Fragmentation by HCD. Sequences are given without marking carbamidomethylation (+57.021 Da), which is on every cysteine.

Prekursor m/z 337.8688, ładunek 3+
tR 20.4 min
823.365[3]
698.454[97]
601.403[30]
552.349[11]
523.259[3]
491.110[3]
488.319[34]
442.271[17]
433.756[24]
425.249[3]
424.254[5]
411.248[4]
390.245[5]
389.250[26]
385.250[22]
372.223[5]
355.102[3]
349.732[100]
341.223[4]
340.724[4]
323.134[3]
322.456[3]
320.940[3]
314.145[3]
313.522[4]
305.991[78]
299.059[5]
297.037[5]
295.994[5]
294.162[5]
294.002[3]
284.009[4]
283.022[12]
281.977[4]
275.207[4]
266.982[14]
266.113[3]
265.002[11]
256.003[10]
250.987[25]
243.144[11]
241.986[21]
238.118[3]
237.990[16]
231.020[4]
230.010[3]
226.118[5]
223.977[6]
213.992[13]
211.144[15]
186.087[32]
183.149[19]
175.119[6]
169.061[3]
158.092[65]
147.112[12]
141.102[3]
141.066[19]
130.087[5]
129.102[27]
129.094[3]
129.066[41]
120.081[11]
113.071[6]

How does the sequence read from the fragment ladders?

Precursor record: m/z 337.8688 | charge 3+ | neutral mass 1010.585 Da.

y series, C-terminal residue first, counted from water plus a proton (19.018):
y1 147.112: +128.094 = K
y2 275.207: +128.095 = K
y3 389.250: +114.043 = N
y4 488.319: +99.069 = V
y5 601.403: +113.084 = L/I
y6 698.454: +97.051 = P
End of the y ladder to MH+: 313.14 = an unassigned stretch

Reading from the N-terminal end, the b series starts at a proton (1.007):
b? 129.066: +128.059 = maybe Q, or A + G; order not shown
b? 314.145: +185.079 = maybe A + N, or G + Q; order not shown

What the steps support is <gap 128.059><gap 185.079>PLVNKK; they leave the rest open. Each L may be isoleucine.

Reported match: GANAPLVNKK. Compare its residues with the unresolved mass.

GA weighs 128.059, for the gap of 128.059.
NA weighs 185.080, for the gap of 185.079.
Whole peptide: calculated 1010.587 Da, measured 1010.585.

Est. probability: 99%
Labelled peaks: b(2) at 129.07 | y(1)-H2O at 129.10 | y(1)-NH3 at 130.09 | y(1) at 147.11 | int AN-CO at 158.09 | int PL-CO at 183.15 | int AN at 186.09 | int PL at 211.14 | int NK at 243.14 | y(2) at 275.21 | b(4) at 314.15 | y(6)++ at 349.73 | y(3)-NH3 at 372.22 | y(7)++ at 385.25 | y(3) at 389.25 | int PLVN at 424.25 | y(8)-NH3++ at 433.76 | y(8)++ at 442.27 | y(4) at 488.32 | int PLVNK at 552.35 | y(5) at 601.40 | y(6) at 698.45